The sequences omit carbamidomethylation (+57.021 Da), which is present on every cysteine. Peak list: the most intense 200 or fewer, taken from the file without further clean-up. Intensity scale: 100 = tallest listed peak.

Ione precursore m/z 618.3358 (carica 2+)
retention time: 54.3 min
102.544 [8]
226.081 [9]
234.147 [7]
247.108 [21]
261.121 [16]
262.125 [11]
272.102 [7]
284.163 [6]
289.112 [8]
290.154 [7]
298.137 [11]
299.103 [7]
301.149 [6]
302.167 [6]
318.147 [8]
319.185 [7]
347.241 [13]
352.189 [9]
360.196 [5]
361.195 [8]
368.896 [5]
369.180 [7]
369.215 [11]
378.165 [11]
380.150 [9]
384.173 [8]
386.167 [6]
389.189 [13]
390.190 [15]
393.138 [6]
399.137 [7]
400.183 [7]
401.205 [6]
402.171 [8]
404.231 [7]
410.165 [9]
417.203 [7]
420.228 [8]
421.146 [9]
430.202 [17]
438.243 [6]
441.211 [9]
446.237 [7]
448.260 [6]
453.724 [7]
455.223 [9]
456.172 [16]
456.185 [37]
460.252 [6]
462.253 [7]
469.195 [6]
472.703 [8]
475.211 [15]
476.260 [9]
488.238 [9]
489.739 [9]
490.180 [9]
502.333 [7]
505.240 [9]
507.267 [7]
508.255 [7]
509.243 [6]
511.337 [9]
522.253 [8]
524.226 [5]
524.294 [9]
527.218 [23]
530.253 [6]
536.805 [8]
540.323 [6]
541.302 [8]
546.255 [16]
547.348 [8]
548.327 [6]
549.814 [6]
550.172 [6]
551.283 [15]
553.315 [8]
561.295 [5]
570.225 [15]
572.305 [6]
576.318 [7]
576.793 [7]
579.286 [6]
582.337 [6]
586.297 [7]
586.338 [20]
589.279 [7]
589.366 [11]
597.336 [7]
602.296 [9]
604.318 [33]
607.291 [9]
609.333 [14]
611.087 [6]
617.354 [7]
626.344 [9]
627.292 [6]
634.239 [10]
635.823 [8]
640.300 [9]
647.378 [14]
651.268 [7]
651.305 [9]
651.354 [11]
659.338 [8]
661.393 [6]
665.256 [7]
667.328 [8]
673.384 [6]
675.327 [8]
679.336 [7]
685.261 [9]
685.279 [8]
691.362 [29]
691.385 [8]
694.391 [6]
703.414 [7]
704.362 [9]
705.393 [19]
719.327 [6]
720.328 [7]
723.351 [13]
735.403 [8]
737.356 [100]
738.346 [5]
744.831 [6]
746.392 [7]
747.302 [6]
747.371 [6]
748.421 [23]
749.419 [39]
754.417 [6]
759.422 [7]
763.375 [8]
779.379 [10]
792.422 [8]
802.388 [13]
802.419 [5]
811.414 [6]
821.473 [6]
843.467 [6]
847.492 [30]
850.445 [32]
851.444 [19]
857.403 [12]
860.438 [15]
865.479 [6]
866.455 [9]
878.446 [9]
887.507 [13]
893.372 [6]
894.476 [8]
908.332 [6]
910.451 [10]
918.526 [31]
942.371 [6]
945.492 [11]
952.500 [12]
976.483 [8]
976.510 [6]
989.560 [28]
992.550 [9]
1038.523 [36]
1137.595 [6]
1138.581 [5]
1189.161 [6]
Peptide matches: {"M[Oxidation]VAAVSNSILSK": "90%"}
Modifications: oxidation on M1; Precursor mass error: -1.7 ppm; Explained intensity: 12%; Protein: Probable importin c550.11 (SPCC550.11, O59809); Residues: 443-454; Protein's organism: Schizosaccharomyces pombe; Residues whose order the peaks leave open: M1-V2, S8-L10, S11-K12
Ion assignments: 234.15 -> y2 | 547.35 -> y5 | 661.39 -> y6 | 748.42 -> y7 | 847.49 -> y8 | 918.53 -> y9 | 989.56 -> y10 | 247.11 -> b2 | 318.15 -> b3 | 389.19 -> b4 | 290.15 -> a3 | 586.34 -> precursor-CH4SO^2+ | 609.33 -> precursor-H2O^2+

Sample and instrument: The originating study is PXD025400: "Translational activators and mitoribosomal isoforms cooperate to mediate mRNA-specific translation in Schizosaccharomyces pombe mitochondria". Material from Schizosaccharomyces pombe 927 was analysed. Peptides were produced with trypsin as the protease. Acquired on timsTOF Pro.